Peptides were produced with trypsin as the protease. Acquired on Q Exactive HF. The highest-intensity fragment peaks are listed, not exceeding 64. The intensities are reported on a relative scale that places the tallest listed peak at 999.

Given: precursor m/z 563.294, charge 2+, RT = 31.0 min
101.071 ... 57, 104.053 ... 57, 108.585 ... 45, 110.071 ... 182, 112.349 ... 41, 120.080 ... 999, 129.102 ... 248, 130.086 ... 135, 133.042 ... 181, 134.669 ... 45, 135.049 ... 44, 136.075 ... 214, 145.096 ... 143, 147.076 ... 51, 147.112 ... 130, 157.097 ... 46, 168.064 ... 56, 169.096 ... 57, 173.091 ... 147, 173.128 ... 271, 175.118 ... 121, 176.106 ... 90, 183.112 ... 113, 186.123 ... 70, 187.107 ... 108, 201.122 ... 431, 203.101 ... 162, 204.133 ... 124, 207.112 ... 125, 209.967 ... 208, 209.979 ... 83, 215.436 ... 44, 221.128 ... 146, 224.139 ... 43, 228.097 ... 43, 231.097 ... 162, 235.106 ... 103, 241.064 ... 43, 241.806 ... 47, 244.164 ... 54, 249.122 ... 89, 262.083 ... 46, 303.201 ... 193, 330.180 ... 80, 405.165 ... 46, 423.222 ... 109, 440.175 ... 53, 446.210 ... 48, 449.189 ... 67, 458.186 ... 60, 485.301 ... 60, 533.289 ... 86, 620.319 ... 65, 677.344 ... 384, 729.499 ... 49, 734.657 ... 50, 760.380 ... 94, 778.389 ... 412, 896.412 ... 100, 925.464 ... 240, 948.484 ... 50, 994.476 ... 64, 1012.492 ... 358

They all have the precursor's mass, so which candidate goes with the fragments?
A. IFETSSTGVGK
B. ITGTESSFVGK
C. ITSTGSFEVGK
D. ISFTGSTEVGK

Choose D, ISFTGSTEVGK. Matched b and y ion counts: 4 for A, 4 for B, 4 for C and 10 for D.

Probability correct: 0.99
Peak labels: 120.08: Imm-F; 201.12: b2+; 778.39: y8+; 677.34: y7+; 1012.49: y10+; 173.13: a2+; 129.10: y1-H2O+; 925.46: y9+; 303.20: y3+; 203.10: internal-TE-CO; 231.10: internal-TE; 221.13: internal-FT-CO; 130.09: y1-NH3+; 147.11: y1+; 207.11: internal-SF-CO; 204.13: y2+; 183.11: b2-H2O+; 187.11: y2-NH3+; 235.11: internal-SF; 760.38: y8-H2O+; 249.12: internal-FT; 533.29: y5+; 330.18: b3-H2O+; 186.12: y2-H2O+; 620.32: y6+; 994.48: y10-H2O+; 157.10: internal-VG